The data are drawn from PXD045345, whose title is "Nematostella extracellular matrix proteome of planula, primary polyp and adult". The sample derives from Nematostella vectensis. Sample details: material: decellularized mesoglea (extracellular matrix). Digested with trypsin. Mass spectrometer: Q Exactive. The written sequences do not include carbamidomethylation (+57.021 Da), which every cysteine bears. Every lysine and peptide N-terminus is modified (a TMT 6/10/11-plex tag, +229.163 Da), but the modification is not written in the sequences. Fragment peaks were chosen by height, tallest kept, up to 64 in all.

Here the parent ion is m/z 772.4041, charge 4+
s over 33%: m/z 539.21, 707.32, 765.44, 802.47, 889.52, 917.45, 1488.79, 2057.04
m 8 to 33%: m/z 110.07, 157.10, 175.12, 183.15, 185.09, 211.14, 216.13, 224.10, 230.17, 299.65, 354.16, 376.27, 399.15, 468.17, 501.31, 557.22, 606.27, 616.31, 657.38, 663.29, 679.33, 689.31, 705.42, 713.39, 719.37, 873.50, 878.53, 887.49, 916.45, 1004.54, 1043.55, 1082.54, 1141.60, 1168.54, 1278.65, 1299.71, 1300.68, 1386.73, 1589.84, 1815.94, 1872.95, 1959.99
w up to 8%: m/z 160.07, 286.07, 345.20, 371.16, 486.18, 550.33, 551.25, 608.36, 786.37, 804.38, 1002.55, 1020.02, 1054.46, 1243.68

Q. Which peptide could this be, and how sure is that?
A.
- DTCTPLLPSGPETPIHHDPLEVLYR (confidence 99%)

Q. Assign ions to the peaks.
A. 110.07 [Imm-H], 157.10 [internal-PS-CO], 175.12 [y1], 183.15 [internal-PL-CO], 185.09 [internal-PS], 211.14 [internal-PL], 230.17 [whole tag], 345.20 [b1], 371.16 [internal-SGPE], 550.33 [y4], 606.27 [b3], 679.33 [a4], 689.31 [b4-H2O], 707.32 [b4], 786.37 [b5-H2O], 804.38 [b5], 889.52 [y7], 917.45 [b6], 1004.54 [y8], 1020.02 [y18-H2O^2], 1141.60 [y9], 1278.65 [y10], 1488.79 [y12], 1589.84 [y13], 1815.94 [y15], 1872.95 [y16], 1959.99 [y17], 2057.04 [y18]

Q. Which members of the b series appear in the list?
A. b1, b3, b4, b5 and b6.

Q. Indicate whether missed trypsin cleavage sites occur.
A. No missed sites.

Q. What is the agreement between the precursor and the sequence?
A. The deviation from the calculated m/z of 772.4009 is +4.1 ppm.

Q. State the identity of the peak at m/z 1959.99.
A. That's y17 at m/z 1959.99, in other words the last 17 residues (SGPETPIHHDPLEVLYR), charge 1+.